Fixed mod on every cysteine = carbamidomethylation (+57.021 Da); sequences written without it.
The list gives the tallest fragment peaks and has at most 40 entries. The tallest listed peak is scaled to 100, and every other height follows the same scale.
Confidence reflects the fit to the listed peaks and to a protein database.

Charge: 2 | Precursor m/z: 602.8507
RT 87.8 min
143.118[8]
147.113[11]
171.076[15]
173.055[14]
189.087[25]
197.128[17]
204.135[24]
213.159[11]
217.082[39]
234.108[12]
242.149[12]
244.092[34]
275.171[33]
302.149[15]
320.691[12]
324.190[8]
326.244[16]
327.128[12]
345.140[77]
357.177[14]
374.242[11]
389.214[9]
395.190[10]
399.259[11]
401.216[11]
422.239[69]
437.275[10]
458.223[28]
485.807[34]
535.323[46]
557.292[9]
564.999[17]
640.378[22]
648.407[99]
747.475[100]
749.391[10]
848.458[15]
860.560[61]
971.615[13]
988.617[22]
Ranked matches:
1. TDQLVLIFAGK 99%
Modifications: none
Formula: C56H93N13O16
Error: +0.4 ppm
Share of listed intensity explained: 74%
Neutral mass: 1203.687 Da
Residues whose order the peaks leave open: T1-D2
Identified fragments: 747.475 y7 | 648.407 y6 | 345.140 b3 | 422.239 y4 | 860.560 y8 | 535.323 y5 | 217.082 b2 | 244.092 internal-DQ | 275.171 y3 | 458.223 b4 | 189.087 a2 | 204.135 y2 | 988.617 y9 | 326.244 internal-LVL | 357.177 internal-DQL | 242.149 internal-QL | 327.128 b3-18 | 374.242 y7^2 | 213.159 internal-LV | 147.113 y1 | 557.292 b5

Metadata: The sample originates from Homo sapiens. Conditions of this sample: strain: NB4; material: cells; medium: RPMI-1640; method: label-free nanoLC-MS/MS, Q Exactive, Top10 HCD. Tandem mass spectra were obtained by HCD.